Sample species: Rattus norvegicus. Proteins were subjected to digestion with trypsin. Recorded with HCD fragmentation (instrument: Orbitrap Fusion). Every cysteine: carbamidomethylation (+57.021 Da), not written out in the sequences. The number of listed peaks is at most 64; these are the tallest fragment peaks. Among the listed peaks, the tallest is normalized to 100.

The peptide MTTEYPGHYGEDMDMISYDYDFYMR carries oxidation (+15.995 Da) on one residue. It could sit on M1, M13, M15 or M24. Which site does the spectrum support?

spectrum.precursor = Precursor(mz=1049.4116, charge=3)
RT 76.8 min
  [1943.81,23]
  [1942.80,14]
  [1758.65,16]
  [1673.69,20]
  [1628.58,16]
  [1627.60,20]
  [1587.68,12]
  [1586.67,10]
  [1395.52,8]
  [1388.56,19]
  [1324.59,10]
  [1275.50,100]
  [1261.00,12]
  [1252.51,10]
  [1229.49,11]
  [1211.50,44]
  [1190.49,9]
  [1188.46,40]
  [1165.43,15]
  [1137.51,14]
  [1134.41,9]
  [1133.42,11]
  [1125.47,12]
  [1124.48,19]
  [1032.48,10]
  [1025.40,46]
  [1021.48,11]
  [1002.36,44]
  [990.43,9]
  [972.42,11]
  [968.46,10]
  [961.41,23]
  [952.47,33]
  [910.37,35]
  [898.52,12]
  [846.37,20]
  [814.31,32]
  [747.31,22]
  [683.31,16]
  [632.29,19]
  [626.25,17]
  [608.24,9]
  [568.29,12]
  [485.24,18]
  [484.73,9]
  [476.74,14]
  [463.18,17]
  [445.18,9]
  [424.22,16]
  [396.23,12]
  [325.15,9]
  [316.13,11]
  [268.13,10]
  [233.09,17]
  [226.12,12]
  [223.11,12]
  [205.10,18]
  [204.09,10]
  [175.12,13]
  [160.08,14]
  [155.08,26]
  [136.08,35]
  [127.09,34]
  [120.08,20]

The fragment evidence, y6 at 910.37, y8 at 1188.46 and y9 at 1275.50, agrees with M24 but not with M15. The modification must be on M24, not on M13, to fit y6 at 910.37, y8 at 1188.46 and y9 at 1275.50. Judged by y7 at 1025.40, y8 at 1188.46 and y9 at 1275.50, the fit is to M24 and not to M1. Result: site M24, MTTEYPGHYGEDMDMISYDYDFYM[Oxidation]R.

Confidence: 99%
Peak assignments: {"imm(F)": 120.08, "internal PG-CO": 127.09, "imm(Y)": 136.08, "internal PG": 155.08, "y1": 175.12, "a2": 205.10, "b2": 233.09, "b3-H2O": 316.13, "b4-H2O": 445.18, "b4": 463.18, "y4-CH4SO": 568.29, "b5-H2O": 608.24, "b5": 626.25, "y4": 632.29, "y5-CH4SO": 683.31, "y5": 747.31, "b14²⁺": 814.31, "y6-CH4SO": 846.37, "y6": 910.37, "y7-CH4SO": 961.41, "y7": 1025.40, "y8": 1188.46, "y9-CH4SO": 1211.50, "y20²⁺": 1261.00, "y9": 1275.50, "y10-CH4SO": 1324.59, "y10": 1388.56, "b14": 1627.60, "b15": 1758.65}